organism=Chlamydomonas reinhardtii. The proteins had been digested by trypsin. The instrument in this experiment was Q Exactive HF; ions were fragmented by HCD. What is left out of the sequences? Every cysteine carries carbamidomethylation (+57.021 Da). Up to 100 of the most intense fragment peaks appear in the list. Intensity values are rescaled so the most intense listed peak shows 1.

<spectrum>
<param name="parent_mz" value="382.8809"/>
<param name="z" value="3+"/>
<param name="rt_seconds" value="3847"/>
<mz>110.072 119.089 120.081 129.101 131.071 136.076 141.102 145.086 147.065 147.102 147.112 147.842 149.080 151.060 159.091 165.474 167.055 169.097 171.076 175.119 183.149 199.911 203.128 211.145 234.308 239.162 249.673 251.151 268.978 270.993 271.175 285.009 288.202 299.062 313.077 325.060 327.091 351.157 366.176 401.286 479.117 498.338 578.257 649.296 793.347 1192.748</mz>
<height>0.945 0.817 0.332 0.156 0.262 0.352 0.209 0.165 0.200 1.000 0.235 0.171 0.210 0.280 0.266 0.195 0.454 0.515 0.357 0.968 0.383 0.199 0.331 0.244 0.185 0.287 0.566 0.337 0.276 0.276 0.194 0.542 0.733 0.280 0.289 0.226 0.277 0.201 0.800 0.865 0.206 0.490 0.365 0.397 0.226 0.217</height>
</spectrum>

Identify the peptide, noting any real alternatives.
DLHPDAPLLR
Probability correct: 99%

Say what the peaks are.
110.072 Imm-H; 175.119 y1; 249.673 y4++; 271.175 y2-NH3; 288.202 y2; 366.176 b3; 401.286 y3; 498.338 y4; 578.257 b5; 649.296 b6